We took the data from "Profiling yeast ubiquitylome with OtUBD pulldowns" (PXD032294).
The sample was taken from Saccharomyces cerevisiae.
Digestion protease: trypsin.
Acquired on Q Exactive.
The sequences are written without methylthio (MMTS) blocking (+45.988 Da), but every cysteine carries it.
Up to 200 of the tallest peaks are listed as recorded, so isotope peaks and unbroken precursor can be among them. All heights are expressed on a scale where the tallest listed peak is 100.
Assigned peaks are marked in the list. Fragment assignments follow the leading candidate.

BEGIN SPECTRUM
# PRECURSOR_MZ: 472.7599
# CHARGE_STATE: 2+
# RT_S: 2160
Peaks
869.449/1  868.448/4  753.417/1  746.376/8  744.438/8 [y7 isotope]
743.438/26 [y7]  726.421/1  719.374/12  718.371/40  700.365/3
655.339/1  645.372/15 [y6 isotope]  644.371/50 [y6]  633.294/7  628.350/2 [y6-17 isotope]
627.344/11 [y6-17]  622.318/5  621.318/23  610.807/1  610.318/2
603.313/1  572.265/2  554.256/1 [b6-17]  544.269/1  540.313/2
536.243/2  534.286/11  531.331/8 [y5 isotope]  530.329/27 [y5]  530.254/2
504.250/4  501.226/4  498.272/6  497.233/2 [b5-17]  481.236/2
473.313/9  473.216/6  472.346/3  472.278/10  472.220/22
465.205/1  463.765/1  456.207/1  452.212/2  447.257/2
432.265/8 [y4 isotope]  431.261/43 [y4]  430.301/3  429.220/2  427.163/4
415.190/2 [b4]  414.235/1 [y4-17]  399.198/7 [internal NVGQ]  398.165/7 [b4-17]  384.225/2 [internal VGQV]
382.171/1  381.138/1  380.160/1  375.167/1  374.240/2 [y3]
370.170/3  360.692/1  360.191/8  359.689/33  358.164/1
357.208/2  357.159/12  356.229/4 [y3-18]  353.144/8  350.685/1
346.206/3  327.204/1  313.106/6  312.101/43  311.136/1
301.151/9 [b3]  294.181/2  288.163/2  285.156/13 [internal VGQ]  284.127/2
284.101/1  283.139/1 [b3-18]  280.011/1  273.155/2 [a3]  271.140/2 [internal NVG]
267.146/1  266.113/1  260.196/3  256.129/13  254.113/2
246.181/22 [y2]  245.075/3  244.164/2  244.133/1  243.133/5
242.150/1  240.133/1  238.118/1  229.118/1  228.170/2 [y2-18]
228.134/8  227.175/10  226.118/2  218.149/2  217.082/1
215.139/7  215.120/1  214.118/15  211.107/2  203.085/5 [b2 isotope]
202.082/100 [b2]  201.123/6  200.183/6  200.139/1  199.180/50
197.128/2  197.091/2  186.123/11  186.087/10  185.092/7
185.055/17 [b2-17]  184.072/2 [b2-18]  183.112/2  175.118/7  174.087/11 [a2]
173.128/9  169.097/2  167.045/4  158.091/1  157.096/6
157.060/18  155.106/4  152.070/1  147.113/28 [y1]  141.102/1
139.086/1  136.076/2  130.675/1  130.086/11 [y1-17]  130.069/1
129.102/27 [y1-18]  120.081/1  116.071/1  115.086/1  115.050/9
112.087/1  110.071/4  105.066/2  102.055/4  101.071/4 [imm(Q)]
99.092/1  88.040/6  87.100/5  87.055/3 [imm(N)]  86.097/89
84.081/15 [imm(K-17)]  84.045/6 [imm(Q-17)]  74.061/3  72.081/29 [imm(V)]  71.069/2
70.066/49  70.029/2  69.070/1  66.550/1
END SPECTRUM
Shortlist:
- SNVNVGQVK (confidence 0.99)
Mods: none | Molecular formula: C39H69N13O14 | Calculated monoisotopic mass: 943.5087 Da | Precursor error: -3.6 ppm | Bond coverage: 7 of 8 | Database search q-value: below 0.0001 | Protein's organism: Saccharomyces cerevisiae | Measured neutral mass: 943.505 Da | Order not fixed by the main ion series: S1-N2